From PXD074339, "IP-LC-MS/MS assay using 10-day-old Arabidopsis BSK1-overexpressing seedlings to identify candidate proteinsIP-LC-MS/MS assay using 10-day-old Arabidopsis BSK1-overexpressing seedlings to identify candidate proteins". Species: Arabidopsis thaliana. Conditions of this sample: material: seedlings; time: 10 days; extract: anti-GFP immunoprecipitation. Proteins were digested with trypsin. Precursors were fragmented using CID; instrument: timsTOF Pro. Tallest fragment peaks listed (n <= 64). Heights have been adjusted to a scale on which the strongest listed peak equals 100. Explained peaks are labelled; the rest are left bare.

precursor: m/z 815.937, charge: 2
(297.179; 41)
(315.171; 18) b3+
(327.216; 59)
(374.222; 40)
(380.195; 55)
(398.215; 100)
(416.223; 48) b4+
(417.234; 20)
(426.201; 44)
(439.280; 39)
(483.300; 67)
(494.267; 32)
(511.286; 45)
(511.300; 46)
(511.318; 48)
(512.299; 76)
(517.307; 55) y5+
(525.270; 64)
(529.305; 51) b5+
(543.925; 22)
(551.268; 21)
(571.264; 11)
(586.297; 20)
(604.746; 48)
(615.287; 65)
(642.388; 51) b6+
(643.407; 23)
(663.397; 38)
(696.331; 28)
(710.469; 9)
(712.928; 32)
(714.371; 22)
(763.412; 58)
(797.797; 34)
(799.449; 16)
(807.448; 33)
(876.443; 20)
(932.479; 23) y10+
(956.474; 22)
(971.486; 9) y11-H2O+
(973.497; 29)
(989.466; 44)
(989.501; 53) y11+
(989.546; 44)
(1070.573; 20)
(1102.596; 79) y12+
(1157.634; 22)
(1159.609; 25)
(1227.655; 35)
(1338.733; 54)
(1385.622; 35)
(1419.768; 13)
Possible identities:
  [+57.0215]-GVTTIIGGGDSVAAVEK (tentative, 40%)